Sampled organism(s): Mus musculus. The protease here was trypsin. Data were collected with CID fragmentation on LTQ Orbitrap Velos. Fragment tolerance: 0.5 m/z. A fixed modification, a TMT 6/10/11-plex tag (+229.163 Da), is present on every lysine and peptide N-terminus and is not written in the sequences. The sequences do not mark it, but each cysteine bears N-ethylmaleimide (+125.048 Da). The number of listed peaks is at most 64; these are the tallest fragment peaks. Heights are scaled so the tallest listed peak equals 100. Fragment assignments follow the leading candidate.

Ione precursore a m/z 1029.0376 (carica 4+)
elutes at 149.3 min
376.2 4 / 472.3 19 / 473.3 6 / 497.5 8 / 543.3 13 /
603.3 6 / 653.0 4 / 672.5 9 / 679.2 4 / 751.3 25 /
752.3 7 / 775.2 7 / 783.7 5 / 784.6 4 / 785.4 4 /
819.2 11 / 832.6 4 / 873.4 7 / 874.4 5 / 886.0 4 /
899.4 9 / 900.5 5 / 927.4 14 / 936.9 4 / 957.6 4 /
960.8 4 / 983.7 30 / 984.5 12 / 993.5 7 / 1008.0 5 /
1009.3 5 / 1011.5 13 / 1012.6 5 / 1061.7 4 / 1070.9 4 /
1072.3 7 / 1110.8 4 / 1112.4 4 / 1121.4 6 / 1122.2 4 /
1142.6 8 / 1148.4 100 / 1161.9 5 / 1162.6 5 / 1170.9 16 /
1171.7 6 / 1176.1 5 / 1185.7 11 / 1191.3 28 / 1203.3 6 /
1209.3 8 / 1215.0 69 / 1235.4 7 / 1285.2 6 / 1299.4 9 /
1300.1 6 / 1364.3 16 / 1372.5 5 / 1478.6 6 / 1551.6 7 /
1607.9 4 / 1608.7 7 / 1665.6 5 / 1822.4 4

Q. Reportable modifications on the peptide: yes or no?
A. No, there is none to report.

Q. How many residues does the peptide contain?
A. 35 residues.

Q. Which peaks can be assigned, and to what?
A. 472.3 -> y(4), 543.3 -> y(5) +A, 672.5 -> y(6) +E, 785.4 -> y(7) +L, 899.4 -> y(8) +N, 993.5 -> b(7), 497.5 -> b(7)^2, 653.0 -> b(10)^2 +PLT, 819.2 -> b(14)^2, 927.4 -> b(16)^2 +SE, 983.7 -> b(17)^2 +I, 1070.9 -> b(19)^2 +SS, 1121.4 -> b(20)^2 +T, 1170.9 -> b(21)^2 +V, 1299.4 -> b(23)^2 +QE, 1607.9 -> b(27)^2, 1142.6 -> y(10)-NH3, 1185.7 -> b(9)-H2O, 1061.7 -> b(19)-H2O^2, 473.3 -> y(4) isotope, 900.5 -> y(8) isotope

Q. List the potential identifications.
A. {"LLISHEAPLTGGFASEISSTVQEECFLNLEAPISR": "99%"}